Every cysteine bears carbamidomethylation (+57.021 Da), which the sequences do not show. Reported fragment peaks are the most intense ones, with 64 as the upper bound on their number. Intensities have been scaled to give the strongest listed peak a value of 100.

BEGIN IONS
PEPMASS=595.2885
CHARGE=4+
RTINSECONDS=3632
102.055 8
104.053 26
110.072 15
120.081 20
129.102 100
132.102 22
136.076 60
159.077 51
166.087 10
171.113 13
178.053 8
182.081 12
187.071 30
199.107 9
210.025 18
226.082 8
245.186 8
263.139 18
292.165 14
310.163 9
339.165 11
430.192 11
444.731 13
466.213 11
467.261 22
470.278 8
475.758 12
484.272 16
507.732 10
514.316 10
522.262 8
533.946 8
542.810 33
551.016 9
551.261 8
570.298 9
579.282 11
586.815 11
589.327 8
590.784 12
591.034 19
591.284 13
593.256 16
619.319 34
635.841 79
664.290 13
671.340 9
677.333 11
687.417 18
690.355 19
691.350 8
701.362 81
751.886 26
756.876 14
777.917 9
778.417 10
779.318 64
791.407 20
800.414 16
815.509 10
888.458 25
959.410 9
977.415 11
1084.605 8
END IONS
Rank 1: DAYKADDPTMGEGPDKARSQLL (high)
Chemical formula: C100H160N28O37S
Theoretical neutral mass: 2377.1220 Da
Mass error: +1.2 ppm
Intensity explained: 56%
Cleavages seen: 11 of 21
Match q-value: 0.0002
Organism: Homo sapiens
Precursor neutral mass: 2377.125 Da
Order not shown by the fragments: D1-A2, Y3-D6, G11-E12, G13-D15, A17-Q20
Assigned peaks: y13++ at 701.362, y12++ at 635.841, b7 at 779.318, imm Y at 136.076, a2 at 159.077, y10++ at 542.810, b2 at 187.071, imm M at 104.053, y14++ at 751.886, y1 at 132.102, y15-H2O++ at 791.407, precursor-NH3++++ at 591.034, y6 at 687.417, y15++ at 800.414, int(YK) at 292.165, int(PT-CO) at 171.113, precursor-NH3++++ M+1 at 591.284, b6 at 664.290, precursor-H2O++++ at 590.784, int(KADD) at 430.192, b9 at 977.415, y7 at 815.509, int(PT) at 199.107, b9-H2O at 959.410, imm E at 102.055, y2 at 245.186, y15+++ at 533.946, y10 at 1084.605

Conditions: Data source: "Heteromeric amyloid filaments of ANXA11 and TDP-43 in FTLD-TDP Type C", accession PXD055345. Material from Homo sapiens was analysed. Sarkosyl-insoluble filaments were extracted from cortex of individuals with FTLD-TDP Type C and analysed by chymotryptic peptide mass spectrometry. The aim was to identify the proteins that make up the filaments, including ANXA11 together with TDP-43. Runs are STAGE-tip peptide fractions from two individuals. Recorded for this sample: material: prefrontal cortex, sarkosyl-insoluble filament extract; clinical group: FTLD-TDP type C; extract: sarkosyl-insoluble, chymotrypsin digest; fraction: 3. Protease: chymotrypsin. Peptides were fragmented with HCD and the spectra were recorded on Q Exactive Plus.